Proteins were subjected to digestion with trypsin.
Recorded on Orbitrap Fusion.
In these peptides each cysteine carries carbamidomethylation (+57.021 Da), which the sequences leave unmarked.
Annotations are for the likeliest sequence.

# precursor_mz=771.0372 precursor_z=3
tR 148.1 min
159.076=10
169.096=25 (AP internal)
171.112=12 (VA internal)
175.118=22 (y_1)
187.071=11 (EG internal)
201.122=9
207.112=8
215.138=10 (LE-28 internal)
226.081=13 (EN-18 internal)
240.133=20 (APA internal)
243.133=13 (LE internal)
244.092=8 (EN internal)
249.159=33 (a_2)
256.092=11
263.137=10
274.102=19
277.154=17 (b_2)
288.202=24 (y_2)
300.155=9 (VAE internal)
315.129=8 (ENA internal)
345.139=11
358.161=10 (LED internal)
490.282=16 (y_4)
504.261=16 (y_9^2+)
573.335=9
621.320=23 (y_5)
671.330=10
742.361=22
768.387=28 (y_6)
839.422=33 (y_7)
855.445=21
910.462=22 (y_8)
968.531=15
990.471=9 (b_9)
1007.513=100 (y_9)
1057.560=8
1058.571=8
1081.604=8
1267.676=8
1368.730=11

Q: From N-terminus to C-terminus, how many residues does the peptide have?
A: Its length is 21 residues.

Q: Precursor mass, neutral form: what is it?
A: 2310.090 Da, from (m/z − 1.00728) × 3.

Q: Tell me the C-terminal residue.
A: Arginine (R).

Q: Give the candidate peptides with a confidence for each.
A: YLEDVAEGLENAPAAFMAMLR, 0.90
Another precursor seems to contribute: ASDAQLEEVTDALLLAMHDLR (3+), giving 159.076 = b_2 | 274.102 = b_3 | 345.139 = b_4 | 671.330 = y_5 | 742.361 = y_6 | 855.445 = y_7 | 968.531 = y_8 | 1267.676 = y_11 | 1368.730 = y_12